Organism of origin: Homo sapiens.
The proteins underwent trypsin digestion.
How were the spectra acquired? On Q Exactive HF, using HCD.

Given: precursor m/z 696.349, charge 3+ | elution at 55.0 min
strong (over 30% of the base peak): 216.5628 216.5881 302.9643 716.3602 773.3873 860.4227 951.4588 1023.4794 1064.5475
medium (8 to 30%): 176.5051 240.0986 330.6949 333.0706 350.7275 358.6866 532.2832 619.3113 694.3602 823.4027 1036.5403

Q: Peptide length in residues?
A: It has 18 residues.

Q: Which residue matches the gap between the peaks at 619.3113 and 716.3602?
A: A residue mass of 97.0528, that of proline (P), matches the observed gap of 97.0489.

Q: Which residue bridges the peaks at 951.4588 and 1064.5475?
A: The gap amounts to 113.0887; the matching residue is leucine or isoleucine (L/I) at residue mass 113.0841.

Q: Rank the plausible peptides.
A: FRYLNEQLYSGPSSAAQR [near certain]

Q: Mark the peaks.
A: 358.6866 y7 2+; 532.2832 y5; 619.3113 y6; 694.3602 b5; 716.3602 y7; 773.3873 y8; 823.4027 b6; 860.4227 y9; 951.4588 b7; 1023.4794 y10; 1064.5475 b8

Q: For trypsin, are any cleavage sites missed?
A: 1 missed, following R2.

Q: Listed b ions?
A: b5, b6, b7 and b8.

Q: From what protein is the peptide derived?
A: Ribosomal RNA-processing protein 8 (RRP8, O43159), residues 251 to 268.